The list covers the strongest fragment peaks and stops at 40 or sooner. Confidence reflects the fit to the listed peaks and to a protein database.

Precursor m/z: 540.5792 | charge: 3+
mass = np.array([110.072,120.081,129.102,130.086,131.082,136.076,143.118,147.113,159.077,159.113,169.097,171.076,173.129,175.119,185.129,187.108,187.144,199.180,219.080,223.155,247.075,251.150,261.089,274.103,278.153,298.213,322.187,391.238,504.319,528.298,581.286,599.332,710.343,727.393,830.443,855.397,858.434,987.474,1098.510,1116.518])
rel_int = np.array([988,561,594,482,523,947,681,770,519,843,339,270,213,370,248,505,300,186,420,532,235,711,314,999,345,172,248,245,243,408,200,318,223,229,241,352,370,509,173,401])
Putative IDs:
1. VSADMEEMQAHLMK - 0.99
Monoisotopic mass: 1618.7153 Da
Cleavages seen: 10 of 13
Neutral mass: 1618.716 Da
Marked peaks: 110.072 H immonium | 129.102 y1-H2O | 130.086 y1-NH3 | 131.082 internal SA-CO | 147.113 y1 | 159.077 internal SA | 159.113 a2 | 169.097 b2-H2O | 187.108 b2 | 219.080 internal DM-CO | 223.155 internal HL-CO | 247.075 internal DM | 251.150 internal HL | 261.089 internal ME | 274.103 internal SAD | 278.153 y2 | 322.187 internal AHL | 391.238 y3 | 528.298 y4 | 599.332 y5 | 727.393 y6 | 858.434 y7 | 987.474 y8 | 1098.510 y9-H2O | 1116.518 y9

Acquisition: Organisms in this study: Spodoptera frugiperda and Trichoplusia ni. Sample conditions: strain: Sf21; material: cells; extract: tryptic peptides, high pH reversed-phase prefractionated; method: MaxQuant Andromeda peak list, HCD FTMS. The proteins had been digested by trypsin. The software merged each recognised isotope cluster into one peak at charge 1.